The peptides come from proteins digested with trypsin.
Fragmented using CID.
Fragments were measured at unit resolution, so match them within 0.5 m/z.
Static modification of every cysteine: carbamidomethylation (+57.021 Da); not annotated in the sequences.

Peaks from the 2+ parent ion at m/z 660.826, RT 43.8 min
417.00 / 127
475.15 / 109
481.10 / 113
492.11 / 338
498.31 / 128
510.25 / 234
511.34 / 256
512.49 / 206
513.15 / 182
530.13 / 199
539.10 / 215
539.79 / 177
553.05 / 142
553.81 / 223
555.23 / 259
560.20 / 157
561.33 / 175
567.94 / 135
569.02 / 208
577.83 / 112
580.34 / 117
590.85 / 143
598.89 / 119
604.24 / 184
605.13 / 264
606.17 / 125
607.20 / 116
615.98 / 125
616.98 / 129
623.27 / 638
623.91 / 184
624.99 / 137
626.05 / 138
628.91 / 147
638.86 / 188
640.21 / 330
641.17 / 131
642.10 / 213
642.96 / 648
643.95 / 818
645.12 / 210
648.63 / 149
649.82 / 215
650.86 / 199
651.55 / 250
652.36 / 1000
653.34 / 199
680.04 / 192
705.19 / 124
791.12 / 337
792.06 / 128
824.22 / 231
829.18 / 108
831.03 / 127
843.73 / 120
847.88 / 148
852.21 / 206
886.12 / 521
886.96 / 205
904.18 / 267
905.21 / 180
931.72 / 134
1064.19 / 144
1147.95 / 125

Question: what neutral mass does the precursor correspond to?
By the relation M = (m/z − 1.00728) × 2, M is 1319.637 Da.

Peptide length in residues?
Residue count: 13.

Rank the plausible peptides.
GGAACLSVLTDEK [0.98]

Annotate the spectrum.
492.11 y4 | 605.13 y5 | 791.12 y7 | 417.00 b5 | 530.13 b6 | 829.18 b9 | 623.27 y12-18^2 | 606.17 y5 13C | 792.06 y7 13C

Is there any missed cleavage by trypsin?
No.

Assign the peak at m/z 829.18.
m/z 829.18, ion b9, the first 9 residues (GGAACLSVL), charge 1+.

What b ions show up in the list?
b5, b6 and b9.

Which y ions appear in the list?
y4, y5 and y7.